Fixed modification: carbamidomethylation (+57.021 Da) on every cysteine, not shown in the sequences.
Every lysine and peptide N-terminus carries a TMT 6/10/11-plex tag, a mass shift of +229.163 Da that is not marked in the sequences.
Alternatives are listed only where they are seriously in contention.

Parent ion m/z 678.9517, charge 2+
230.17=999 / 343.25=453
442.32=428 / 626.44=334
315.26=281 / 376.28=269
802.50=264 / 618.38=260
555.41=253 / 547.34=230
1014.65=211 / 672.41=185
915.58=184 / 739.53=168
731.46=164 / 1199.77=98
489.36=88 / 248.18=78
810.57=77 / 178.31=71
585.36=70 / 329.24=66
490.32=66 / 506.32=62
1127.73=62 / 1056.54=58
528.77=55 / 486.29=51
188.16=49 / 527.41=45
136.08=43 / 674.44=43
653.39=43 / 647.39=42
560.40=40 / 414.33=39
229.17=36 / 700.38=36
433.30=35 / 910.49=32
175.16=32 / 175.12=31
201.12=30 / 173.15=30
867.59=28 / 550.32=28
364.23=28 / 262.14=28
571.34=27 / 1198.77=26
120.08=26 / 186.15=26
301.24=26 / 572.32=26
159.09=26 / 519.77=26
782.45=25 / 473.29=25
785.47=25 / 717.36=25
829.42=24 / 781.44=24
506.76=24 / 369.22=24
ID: VLIANGALK, 0.98
Mass error: -1.3 ppm
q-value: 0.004
Taxon: Mus musculus
Precursor neutral mass: 1355.889 Da
Stretches of unproven order: N5-G6
Peak identities:
| m/z | ion |
|---|---|
| 230.17 | tag ion |
| 301.24 | a1 |
| 329.24 | b1 |
| 376.28 | y1 |
| 414.33 | a2 |
| 442.32 | b2 |
| 489.36 | y2 |
| 506.32 | y8-NH3++ |
| 527.41 | a3 |
| 555.41 | b3 |
| 560.40 | y3 |
| 626.44 | b4 |
| 731.46 | y5 |
| 785.47 | y6-NH3 |
| 802.50 | y6 |
| 915.58 | y7 |

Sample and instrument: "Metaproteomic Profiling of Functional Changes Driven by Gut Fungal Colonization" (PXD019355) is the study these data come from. Organism: Mus musculus. Digestion of the proteins employed trypsin. Fragment spectra were generated by HCD and measured on Orbitrap Fusion Lumos.